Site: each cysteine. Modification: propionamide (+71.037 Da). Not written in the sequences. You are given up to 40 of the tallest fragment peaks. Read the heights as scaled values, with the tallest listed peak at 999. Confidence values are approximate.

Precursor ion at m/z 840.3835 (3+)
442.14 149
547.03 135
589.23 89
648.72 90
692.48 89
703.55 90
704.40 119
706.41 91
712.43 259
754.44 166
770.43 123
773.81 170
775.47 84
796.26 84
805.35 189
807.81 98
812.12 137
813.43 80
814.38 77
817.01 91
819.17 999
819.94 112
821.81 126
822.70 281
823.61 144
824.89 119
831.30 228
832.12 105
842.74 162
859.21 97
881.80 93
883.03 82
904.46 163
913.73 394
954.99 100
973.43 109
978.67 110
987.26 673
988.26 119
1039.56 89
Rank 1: (pyro)-QFGGCFESADQKEGM(ox)AAFLEKR
Certainty: highly likely, 90%
Theoretical neutral mass: 2518.1257 Da
Share of listed intensity explained: 27%
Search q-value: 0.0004
Protein match: short-chain-enoyl-CoA hydratase (CPZ25_015200, A0A4P9CAJ7)
Location: 229-250
Observed mass: 2518.129 Da
Identified fragments: 547.03 b5, 648.72 y11^2, 692.48 y5, 712.43 y12^2, 805.35 b7-H2O or y14^2, 913.73 y16^2, 987.26 y17^2

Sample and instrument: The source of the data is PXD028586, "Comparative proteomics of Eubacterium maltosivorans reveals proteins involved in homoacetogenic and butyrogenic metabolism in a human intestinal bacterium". Species: Eubacterium maltosivorans. Eubacterium maltosivorans, a human intestinal acetogen, was grown on lactate plus acetate, on H2/CO2, or on glucose to find proteins involved in lactate use and in the Wood-Ljungdahl pathway. Cell proteomes from each growth condition (three biological replicates each) were compared. Experimental condition: material: cells; time: late exponential phase. The proteins were cleaved with trypsin. The spectra come from LTQ Orbitrap, and fragmentation was by CID. Fragment m/z values are accurate only to about 0.5.